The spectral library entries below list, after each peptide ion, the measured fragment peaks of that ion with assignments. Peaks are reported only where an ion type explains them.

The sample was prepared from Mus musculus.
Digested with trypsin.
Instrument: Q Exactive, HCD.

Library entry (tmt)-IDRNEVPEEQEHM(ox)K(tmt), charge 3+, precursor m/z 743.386
    mz 110.07 intens 0.53 H immonium
    mz 230.17 intens 0.97 cleaved tag
    mz 298.69 intens 0.34 b3-H2O++
    mz 315.26 intens 0.05 a1
    mz 330.69 intens 0.07 y3++
    mz 343.25 intens 0.07 b1
    mz 356.14 intens 0.07 internal-PEE
    mz 376.28 intens 0.63 y1
    mz 429.24 intens 0.44 b5++
    mz 458.28 intens 0.26 b2
    mz 459.31 intens 1.00 y2-CH4SO
    mz 478.77 intens 0.04 b6++
    mz 484.20 intens 0.06 internal-PEEQ
    mz 523.31 intens 0.12 y2
    mz 527.30 intens 0.12 b7++
    mz 591.82 intens 0.17 b8++
    mz 596.37 intens 0.48 b3-H2O
    mz 613.24 intens 0.06 internal-PEEQE
    mz 656.34 intens 0.13 b9++
    mz 656.84 intens 0.15 b9++ isotope
    mz 711.40 intens 0.04 b4-NH3
    mz 711.86 intens 0.04 b10-NH3++
    mz 720.37 intens 0.19 b10++
    mz 722.05 intens 0.57 p-CH4SO+++
    mz 725.42 intens 0.07 y4-CH4SO
    mz 784.89 intens 0.18 b11++
    mz 829.47 intens 0.05 a5
    mz 840.44 intens 0.21 b5-NH3
    mz 857.47 intens 0.30 b5
    mz 939.51 intens 0.15 b6-NH3
    mz 956.54 intens 0.20 b6
    mz 1208.61 intens 0.12 y8-CH4SO
    mz 1568.77 intens 0.05 b11
P(correct): 99%

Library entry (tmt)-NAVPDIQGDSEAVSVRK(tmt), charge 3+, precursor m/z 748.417
    mz 102.06 intens 0.03 E immonium
    mz 185.09 intens 0.04 internal-PD-CO
    mz 199.07 intens 0.02 internal-SE-H2O
    mz 213.09 intens 0.16 internal-PD
    mz 217.08 intens 0.03 internal-SE
    mz 230.17 intens 1.00 cleaved tag
    mz 316.22 intens 0.05 a1
    mz 326.17 intens 0.05 internal-PDI
    mz 344.21 intens 0.26 b1
    mz 376.28 intens 0.39 y1
    mz 387.26 intens 0.25 a2
    mz 415.25 intens 0.67 b2
    mz 444.80 intens 0.19 y6++
    mz 454.23 intens 0.02 internal-PDIQ
    mz 486.32 intens 0.14 a3
    mz 514.32 intens 0.58 b3
    mz 515.35 intens 0.03 y2-NH3
    mz 552.83 intens 0.33 y8++
    mz 626.28 intens 0.03 internal-PDIQGD
    mz 638.86 intens 0.02 y10++
    mz 694.38 intens 0.04 y11-NH3++
    mz 701.45 intens 0.14 y4-NH3
    mz 702.89 intens 0.05 y11++
    mz 718.48 intens 0.07 y4
    mz 726.40 intens 0.22 b5
    mz 759.43 intens 0.19 y12++
    mz 800.52 intens 0.04 y5-NH3
    mz 817.54 intens 0.03 y5
    mz 839.48 intens 0.06 b6
    mz 856.96 intens 0.04 y14-NH3++
    mz 865.47 intens 0.24 y14++
    mz 871.55 intens 0.04 y6-NH3
    mz 888.58 intens 0.06 y6
    mz 949.53 intens 0.02 b7-H2O
    mz 1104.66 intens 0.05 y8
    mz 1139.58 intens 0.02 b9
    mz 1276.70 intens 0.06 y10
    mz 1404.76 intens 0.03 y11
P(correct): 99%